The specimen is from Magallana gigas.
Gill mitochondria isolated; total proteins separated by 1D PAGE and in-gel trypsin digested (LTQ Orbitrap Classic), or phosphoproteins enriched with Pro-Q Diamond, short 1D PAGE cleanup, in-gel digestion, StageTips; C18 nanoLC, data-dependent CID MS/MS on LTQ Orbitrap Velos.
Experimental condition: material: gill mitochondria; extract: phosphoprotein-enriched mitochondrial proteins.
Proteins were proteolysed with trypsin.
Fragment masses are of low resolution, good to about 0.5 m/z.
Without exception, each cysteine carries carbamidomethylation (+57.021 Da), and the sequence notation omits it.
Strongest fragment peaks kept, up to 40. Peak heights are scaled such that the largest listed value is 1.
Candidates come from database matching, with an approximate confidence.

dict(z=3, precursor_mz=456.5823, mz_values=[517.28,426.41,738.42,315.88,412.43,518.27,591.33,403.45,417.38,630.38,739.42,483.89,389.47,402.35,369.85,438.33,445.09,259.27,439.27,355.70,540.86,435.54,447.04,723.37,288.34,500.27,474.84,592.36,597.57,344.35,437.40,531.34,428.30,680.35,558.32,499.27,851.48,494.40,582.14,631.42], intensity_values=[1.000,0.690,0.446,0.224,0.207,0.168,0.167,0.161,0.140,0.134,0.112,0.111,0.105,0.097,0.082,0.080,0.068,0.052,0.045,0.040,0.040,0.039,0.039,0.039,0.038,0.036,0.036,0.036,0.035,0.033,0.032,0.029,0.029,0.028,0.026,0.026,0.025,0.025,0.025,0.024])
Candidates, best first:
#1 KYALDFLDNLR (99%)
Modified residues: none
Monoisotopic mass: 1366.7245 Da
Mass error: +0.4 ppm
Matched intensity: 79%
Bond coverage: 6 of 10
Order not shown by the fragments: K1-D5
Assigned peaks:
259.27,y4^2+
288.34,y2
315.88,y5^2+
369.85,b6^2+
389.47,y6^2+
402.35,y3
417.38,b7-H2O^2+
426.41,b7^2+
483.89,b8^2+
499.27,y4-H2O
500.27,y4-NH3
517.28,y4
518.27,y4 M+1
540.86,b9^2+
591.33,b5
592.36,b5 M+1
597.57,b10^2+
630.38,y5
631.42,y5 M+1
738.42,b6
739.42,b6 M+1
851.48,b7